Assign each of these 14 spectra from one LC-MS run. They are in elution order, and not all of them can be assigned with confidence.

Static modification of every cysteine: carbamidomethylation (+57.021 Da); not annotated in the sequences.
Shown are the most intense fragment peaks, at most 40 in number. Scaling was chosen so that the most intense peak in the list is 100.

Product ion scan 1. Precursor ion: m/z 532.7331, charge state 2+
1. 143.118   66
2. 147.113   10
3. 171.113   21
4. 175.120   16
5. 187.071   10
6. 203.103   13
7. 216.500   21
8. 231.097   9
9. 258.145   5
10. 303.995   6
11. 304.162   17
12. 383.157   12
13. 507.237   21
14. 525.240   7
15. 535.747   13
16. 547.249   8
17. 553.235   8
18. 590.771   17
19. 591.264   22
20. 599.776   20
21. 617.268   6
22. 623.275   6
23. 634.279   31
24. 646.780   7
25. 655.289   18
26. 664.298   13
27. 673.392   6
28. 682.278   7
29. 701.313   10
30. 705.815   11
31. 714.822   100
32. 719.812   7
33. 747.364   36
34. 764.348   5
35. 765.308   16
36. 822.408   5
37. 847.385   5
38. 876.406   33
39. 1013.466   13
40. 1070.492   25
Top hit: GEIPDDM[+15.9949]GSK
Estimated probability: 60%
Close rivals: none
Observed mass: 1063.452 Da
Explained peaks:
1. 143.118   66 (?)
2. 147.113   10 (y1)
3. 171.113   21 (?)
4. 175.120   16 (?)
5. 187.071   10 (b2)
6. 203.103   13 (?)
7. 216.500   21 (?)
8. 231.097   9 (?)
9. 258.145   5 (?)
10. 303.995   6 (?)
11. 304.162   17 (?)
12. 383.157   12 (y7^2)
13. 507.237   21 (?)
14. 525.240   7 (?)
15. 535.747   13 (?)
16. 547.249   8 (?)
17. 553.235   8 (y5)
18. 590.771   17 (?)
19. 591.264   22 (?)
20. 599.776   20 (?)
21. 617.268   6 (?)
22. 623.275   6 (?)
23. 634.279   31 (?)
24. 646.780   7 (?)
25. 655.289   18 (?)
26. 664.298   13 (?)
27. 673.392   6 (?)
28. 682.278   7 (?)
29. 701.313   10 (y7-CH4SO)
30. 705.815   11 (?)
31. 714.822   100 (?)
32. 719.812   7 (?)
33. 747.364   36 (?)
34. 764.348   5 (?)
35. 765.308   16 (y7)
36. 822.408   5 (?)
37. 847.385   5 (?)
38. 876.406   33 (?)
39. 1013.466   13 (?)
40. 1070.492   25 (?)
Likely co-fragmented peptide: AVTEQGHELSNEER (3+), giving b2 171.113, y1 175.120, y2 304.162, y4 547.249, y5 634.279, y6 747.364, y7 876.406, y8 1013.466, y9 1070.492

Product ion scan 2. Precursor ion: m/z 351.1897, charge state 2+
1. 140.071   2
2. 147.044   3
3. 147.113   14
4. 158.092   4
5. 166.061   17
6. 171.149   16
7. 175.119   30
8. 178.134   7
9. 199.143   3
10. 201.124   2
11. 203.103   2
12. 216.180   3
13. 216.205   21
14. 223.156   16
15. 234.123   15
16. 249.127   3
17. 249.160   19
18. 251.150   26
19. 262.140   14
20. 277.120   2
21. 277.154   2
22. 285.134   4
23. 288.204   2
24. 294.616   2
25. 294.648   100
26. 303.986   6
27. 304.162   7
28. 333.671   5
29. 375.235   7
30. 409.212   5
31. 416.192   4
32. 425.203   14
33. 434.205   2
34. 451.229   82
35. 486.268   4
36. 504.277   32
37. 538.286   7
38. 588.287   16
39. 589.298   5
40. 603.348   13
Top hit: no peptide assigned
Observed mass: 700.365 Da

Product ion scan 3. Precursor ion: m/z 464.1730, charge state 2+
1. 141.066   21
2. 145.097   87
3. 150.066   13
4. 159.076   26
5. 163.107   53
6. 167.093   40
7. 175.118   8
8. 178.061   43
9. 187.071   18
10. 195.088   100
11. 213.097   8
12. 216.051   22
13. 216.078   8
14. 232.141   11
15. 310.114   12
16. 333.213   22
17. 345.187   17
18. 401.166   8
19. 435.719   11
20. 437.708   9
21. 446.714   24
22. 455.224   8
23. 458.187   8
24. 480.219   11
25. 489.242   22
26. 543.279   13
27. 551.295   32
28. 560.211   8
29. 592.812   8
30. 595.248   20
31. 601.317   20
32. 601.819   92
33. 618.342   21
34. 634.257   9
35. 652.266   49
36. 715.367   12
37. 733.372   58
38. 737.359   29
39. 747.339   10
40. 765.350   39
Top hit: not identified
Observed mass: 926.331 Da

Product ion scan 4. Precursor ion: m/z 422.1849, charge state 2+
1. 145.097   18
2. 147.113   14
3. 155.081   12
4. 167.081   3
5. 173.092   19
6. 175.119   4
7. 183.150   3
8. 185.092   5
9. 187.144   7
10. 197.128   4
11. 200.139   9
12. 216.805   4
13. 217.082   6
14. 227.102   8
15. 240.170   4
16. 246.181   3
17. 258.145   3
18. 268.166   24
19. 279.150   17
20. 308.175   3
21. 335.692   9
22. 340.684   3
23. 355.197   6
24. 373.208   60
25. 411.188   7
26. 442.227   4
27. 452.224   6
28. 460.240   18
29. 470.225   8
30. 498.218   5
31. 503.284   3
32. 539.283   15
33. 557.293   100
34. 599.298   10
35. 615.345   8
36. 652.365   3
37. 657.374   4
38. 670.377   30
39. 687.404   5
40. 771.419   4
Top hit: unassigned
Observed mass: 842.355 Da
Several fragments fit a peptide of similar m/z: ATLPSPEK (2+), giving y1 147.113, b2 173.092, y3 373.208, y4 460.240, y5 557.293, y6 670.377, y7 771.419

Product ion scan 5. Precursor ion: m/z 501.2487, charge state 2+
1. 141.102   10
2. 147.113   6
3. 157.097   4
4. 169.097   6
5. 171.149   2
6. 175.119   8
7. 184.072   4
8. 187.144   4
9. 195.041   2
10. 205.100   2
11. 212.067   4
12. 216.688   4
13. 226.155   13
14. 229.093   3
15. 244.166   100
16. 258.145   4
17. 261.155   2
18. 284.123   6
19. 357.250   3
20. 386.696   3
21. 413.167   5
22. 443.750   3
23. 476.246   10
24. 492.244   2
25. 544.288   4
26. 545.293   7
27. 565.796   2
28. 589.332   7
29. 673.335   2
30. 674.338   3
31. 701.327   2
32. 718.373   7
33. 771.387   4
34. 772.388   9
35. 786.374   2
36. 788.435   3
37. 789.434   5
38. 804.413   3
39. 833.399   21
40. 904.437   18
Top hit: PADEISVDR
Estimated probability: 90%
Close rivals: none
Observed mass: 1000.483 Da
Explained peaks:
1. 141.102   10 (a2)
2. 147.113   6 (?)
3. 157.097   4 (?)
4. 169.097   6 (b2)
5. 171.149   2 (?)
6. 175.119   8 (y1)
7. 184.072   4 (?)
8. 187.144   4 (?)
9. 195.041   2 (?)
10. 205.100   2 (?)
11. 212.067   4 (?)
12. 216.688   4 (?)
13. 226.155   13 (?)
14. 229.093   3 (?)
15. 244.166   100 (?)
16. 258.145   4 (?)
17. 261.155   2 (?)
18. 284.123   6 (b3)
19. 357.250   3 (?)
20. 386.696   3 (?)
21. 413.167   5 (b4)
22. 443.750   3 (?)
23. 476.246   10 (y4)
24. 492.244   2 (parent-H2O^2)
25. 544.288   4 (?)
26. 545.293   7 (?)
27. 565.796   2 (?)
28. 589.332   7 (y5)
29. 673.335   2 (?)
30. 674.338   3 (?)
31. 701.327   2 (?)
32. 718.373   7 (y6)
33. 771.387   4 (?)
34. 772.388   9 (?)
35. 786.374   2 (?)
36. 788.435   3 (?)
37. 789.434   5 (?)
38. 804.413   3 (?)
39. 833.399   21 (y7)
40. 904.437   18 (y8)

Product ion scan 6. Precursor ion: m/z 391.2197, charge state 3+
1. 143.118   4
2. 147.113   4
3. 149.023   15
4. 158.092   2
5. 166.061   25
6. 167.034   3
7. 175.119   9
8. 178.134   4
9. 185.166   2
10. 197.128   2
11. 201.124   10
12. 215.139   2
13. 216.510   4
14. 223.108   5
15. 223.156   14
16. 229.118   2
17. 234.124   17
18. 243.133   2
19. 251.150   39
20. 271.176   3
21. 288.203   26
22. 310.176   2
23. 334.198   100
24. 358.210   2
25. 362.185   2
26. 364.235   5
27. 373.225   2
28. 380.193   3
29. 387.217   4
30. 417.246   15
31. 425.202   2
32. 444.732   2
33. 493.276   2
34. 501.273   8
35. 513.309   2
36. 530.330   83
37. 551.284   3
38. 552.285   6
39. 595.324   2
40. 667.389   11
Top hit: LREENLELR
Estimated probability: 85%
Close rivals: none
Observed mass: 1170.637 Da
Explained peaks:
1. 143.118   4 (?)
2. 147.113   4 (?)
3. 149.023   15 (?)
4. 158.092   2 (y1-NH3)
5. 166.061   25 (?)
6. 167.034   3 (?)
7. 175.119   9 (y1)
8. 178.134   4 (?)
9. 185.166   2 (?)
10. 197.128   2 (?)
11. 201.124   10 (?)
12. 215.139   2 (?)
13. 216.510   4 (?)
14. 223.108   5 (?)
15. 223.156   14 (?)
16. 229.118   2 (?)
17. 234.124   17 (?)
18. 243.133   2 (?)
19. 251.150   39 (?)
20. 271.176   3 (y2-NH3)
21. 288.203   26 (y2)
22. 310.176   2 (?)
23. 334.198   100 (?)
24. 358.210   2 (?)
25. 362.185   2 (?)
26. 364.235   5 (?)
27. 373.225   2 (?)
28. 380.193   3 (?)
29. 387.217   4 (?)
30. 417.246   15 (y3)
31. 425.202   2 (?)
32. 444.732   2 (?)
33. 493.276   2 (?)
34. 501.273   8 (?)
35. 513.309   2 (y4-NH3)
36. 530.330   83 (y4)
37. 551.284   3 (?)
38. 552.285   6 (?)
39. 595.324   2 (?)
40. 667.389   11 (?)

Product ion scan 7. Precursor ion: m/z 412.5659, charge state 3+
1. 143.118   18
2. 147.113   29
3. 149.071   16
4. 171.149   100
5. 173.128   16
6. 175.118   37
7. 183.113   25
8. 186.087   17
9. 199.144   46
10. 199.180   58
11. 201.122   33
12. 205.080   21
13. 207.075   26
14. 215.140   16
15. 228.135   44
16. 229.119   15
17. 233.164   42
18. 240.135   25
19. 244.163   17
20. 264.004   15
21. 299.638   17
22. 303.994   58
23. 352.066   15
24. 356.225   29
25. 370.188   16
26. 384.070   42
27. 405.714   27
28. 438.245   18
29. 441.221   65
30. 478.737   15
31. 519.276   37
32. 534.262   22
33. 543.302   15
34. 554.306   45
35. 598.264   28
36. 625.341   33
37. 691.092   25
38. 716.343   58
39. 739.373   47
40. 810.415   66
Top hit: unassigned
Observed mass: 1234.676 Da

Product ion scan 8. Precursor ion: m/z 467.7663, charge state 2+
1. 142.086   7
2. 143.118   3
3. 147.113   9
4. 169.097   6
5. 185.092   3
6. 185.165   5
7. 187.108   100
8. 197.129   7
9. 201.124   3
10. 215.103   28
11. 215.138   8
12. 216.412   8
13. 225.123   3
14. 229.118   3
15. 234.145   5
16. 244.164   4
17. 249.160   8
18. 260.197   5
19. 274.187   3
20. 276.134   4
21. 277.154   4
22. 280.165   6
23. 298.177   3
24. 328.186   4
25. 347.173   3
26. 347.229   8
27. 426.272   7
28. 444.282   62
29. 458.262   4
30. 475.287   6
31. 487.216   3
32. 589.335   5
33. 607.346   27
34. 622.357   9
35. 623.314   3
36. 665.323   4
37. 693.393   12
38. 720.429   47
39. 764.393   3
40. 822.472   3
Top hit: DVLYPSLK
Estimated probability: 95%
Close rivals: none
Observed mass: 933.518 Da
Explained peaks:
1. 142.086   7 (?)
2. 143.118   3 (?)
3. 147.113   9 (y1)
4. 169.097   6 (?)
5. 185.092   3 (int PS)
6. 185.165   5 (?)
7. 187.108   100 (a2)
8. 197.129   7 (?)
9. 201.124   3 (int SL)
10. 215.103   28 (b2)
11. 215.138   8 (?)
12. 216.412   8 (?)
13. 225.123   3 (?)
14. 229.118   3 (?)
15. 234.145   5 (?)
16. 244.164   4 (?)
17. 249.160   8 (int LY-CO)
18. 260.197   5 (y2)
19. 274.187   3 (?)
20. 276.134   4 (?)
21. 277.154   4 (int LY)
22. 280.165   6 (int PSL-H2O)
23. 298.177   3 (int PSL)
24. 328.186   4 (b3)
25. 347.173   3 (?)
26. 347.229   8 (y3)
27. 426.272   7 (y4-H2O)
28. 444.282   62 (y4)
29. 458.262   4 (?)
30. 475.287   6 (?)
31. 487.216   3 (?)
32. 589.335   5 (y5-H2O)
33. 607.346   27 (y5)
34. 622.357   9 (?)
35. 623.314   3 (?)
36. 665.323   4 (?)
37. 693.393   12 (?)
38. 720.429   47 (y6)
39. 764.393   3 (?)
40. 822.472   3 (?)

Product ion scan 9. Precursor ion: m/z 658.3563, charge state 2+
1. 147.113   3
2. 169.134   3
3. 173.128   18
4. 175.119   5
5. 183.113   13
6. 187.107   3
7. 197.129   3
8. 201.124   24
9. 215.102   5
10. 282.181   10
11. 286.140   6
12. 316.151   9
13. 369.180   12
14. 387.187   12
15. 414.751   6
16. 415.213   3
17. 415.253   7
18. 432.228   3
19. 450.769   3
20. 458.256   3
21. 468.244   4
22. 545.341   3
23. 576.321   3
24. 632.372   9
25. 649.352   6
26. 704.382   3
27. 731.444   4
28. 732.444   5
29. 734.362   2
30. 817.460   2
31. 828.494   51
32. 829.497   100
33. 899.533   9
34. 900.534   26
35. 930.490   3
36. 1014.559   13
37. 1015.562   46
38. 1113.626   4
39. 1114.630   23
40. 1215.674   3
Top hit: MAVDAAVDGVVIR
Estimated probability: 75%
Close rivals: none
Observed mass: 1314.698 Da
Explained peaks:
1. 147.113   3 (?)
2. 169.134   3 (?)
3. 173.128   18 (?)
4. 175.119   5 (y1)
5. 183.113   13 (?)
6. 187.107   3 (?)
7. 197.129   3 (?)
8. 201.124   24 (?)
9. 215.102   5 (?)
10. 282.181   10 (?)
11. 286.140   6 (int AVD)
12. 316.151   9 (?)
13. 369.180   12 (?)
14. 387.187   12 (?)
15. 414.751   6 (y8^2)
16. 415.213   3 (?)
17. 415.253   7 (y8^2 13C)
18. 432.228   3 (?)
19. 450.769   3 (?)
20. 458.256   3 (?)
21. 468.244   4 (?)
22. 545.341   3 (?)
23. 576.321   3 (?)
24. 632.372   9 (?)
25. 649.352   6 (parent-H2O^2)
26. 704.382   3 (?)
27. 731.444   4 (?)
28. 732.444   5 (?)
29. 734.362   2 (?)
30. 817.460   2 (?)
31. 828.494   51 (y8)
32. 829.497   100 (?)
33. 899.533   9 (y9)
34. 900.534   26 (?)
35. 930.490   3 (?)
36. 1014.559   13 (y10)
37. 1015.562   46 (?)
38. 1113.626   4 (y11)
39. 1114.630   23 (?)
40. 1215.674   3 (?)

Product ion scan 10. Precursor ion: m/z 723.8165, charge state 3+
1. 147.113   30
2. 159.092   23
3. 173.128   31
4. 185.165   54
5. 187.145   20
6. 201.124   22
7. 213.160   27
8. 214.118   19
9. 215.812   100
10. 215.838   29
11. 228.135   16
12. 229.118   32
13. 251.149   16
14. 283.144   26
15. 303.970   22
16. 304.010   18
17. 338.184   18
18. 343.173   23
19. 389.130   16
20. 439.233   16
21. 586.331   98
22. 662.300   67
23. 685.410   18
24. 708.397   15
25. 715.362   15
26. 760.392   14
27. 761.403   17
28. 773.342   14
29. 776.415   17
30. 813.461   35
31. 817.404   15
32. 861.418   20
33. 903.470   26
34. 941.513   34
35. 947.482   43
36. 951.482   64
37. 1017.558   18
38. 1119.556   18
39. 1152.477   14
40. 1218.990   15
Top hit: unknown
Observed mass: 2168.428 Da

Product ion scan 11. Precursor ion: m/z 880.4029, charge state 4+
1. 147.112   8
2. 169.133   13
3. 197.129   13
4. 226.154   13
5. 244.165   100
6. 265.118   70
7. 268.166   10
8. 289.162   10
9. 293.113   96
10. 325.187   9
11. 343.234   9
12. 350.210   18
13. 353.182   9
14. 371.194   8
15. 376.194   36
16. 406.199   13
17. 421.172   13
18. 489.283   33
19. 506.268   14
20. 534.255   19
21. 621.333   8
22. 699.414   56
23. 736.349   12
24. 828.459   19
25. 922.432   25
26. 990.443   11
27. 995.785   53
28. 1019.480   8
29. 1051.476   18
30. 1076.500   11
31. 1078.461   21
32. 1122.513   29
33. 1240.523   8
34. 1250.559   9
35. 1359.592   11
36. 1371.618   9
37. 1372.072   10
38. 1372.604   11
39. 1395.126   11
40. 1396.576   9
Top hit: no peptide assigned
Observed mass: 3517.582 Da

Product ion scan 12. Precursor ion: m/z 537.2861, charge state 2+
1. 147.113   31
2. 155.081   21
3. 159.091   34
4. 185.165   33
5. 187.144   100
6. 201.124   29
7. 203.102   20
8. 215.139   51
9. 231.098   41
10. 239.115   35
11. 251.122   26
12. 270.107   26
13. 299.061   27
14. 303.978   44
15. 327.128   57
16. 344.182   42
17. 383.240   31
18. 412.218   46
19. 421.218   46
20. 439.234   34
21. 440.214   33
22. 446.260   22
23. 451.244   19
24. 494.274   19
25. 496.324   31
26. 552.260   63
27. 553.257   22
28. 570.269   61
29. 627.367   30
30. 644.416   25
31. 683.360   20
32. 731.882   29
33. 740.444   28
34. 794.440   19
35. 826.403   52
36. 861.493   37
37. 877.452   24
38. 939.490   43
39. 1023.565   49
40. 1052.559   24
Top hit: no reliable match
Observed mass: 1072.558 Da

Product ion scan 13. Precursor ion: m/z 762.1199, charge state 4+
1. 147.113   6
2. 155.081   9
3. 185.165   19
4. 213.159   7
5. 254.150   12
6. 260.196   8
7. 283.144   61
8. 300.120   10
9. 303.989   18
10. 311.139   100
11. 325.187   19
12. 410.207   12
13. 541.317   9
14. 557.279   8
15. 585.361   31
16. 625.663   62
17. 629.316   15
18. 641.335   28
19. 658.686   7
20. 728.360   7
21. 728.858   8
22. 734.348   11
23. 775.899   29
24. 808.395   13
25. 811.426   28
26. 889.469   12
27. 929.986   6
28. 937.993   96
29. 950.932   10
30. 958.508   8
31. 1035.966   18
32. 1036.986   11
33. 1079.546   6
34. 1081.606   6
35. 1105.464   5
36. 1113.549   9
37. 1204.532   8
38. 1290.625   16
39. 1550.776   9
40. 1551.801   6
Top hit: no reliable match
Observed mass: 3044.450 Da

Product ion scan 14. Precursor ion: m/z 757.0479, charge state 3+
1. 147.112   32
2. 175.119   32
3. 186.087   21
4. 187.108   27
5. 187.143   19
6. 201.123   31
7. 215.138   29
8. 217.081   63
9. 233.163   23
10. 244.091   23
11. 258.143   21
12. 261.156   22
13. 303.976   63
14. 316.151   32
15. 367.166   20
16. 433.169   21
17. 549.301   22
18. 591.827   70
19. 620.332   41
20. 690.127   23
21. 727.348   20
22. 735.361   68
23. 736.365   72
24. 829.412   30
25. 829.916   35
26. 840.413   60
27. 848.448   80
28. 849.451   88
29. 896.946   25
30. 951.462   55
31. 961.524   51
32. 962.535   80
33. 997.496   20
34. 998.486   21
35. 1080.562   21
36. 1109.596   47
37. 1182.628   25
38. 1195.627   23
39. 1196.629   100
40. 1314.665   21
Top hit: unknown
Observed mass: 2268.122 Da

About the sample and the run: The sample originates from Bos taurus. Sample details: material: testes parenchyma. Digestion protease: trypsin. The measurements used Q Exactive as the mass spectrometer and HCD for fragmentation.